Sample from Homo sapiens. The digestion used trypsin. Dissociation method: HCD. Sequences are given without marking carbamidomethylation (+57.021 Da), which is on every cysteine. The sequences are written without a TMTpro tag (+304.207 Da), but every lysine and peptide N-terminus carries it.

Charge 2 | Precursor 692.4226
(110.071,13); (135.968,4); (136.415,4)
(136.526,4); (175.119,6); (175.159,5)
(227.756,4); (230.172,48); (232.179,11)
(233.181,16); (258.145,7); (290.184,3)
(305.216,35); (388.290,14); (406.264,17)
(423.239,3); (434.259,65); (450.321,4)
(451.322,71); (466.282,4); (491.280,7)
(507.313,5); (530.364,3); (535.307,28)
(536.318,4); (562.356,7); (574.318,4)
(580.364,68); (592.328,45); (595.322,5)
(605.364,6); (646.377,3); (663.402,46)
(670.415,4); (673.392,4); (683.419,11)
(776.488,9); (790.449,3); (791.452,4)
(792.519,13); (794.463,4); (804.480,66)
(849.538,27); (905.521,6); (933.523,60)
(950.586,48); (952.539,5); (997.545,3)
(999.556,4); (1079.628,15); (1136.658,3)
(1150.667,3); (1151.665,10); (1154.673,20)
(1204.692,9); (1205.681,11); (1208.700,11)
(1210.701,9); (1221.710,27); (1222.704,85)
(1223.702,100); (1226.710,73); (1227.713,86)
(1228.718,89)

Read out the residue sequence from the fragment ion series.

A neutral mass of 1382.831 Da follows from the precursor at m/z 692.4226 with charge 2+.

y ions, from the C-terminus, starting at water plus a proton (19.018):
y1 451.322: +432.304 = K(+304.21)
y2 580.364: +129.042 = E
y4 792.519: +212.155 = tentatively L/I + V, order unknown
y5 849.538: +57.019 = G
y6 950.586: +101.048 = T
Delta (MH+ - last y): 433.25 = E with the terminal +304.21

From a start of one proton (1.007), the b ions read from the N-terminal end:
b1 434.259: +433.252 = E with the terminal +304.21
b2 535.307: +101.048 = T
b3 592.328: +57.021 = G
b5 804.480: +212.152 = tentatively L/I + V, order unknown
b6 933.523: +129.043 = E
Remaining mass between the last b ion and MH+ - H2O: 432.30 = K(+304.21)

Partial sequence: ETG<212.152>EK.

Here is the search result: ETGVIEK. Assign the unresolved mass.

212.152 Da is VI, whose residues add up to 212.152.
The peptide's calculated mass is 1382.827 Da.

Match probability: 90%
Ions assigned:
| m/z | ion |
|---|---|
| 258.145 | int(TGV) |
| 305.216 | cleaved tag |
| 406.264 | a1 |
| 434.259 | b1 |
| 451.322 | y1 |
| 507.313 | a2 |
| 535.307 | b2 |
| 562.356 | y2-H2O |
| 574.318 | b3-H2O |
| 580.364 | y2 |
| 592.328 | b3 |
| 673.392 | b4-H2O |
| 683.419 | parent-H2O 2+ |
| 776.488 | a5 |
| 792.519 | y4 |
| 804.480 | b5 |
| 849.538 | y5 |
| 933.523 | b6 |
| 950.586 | y6 |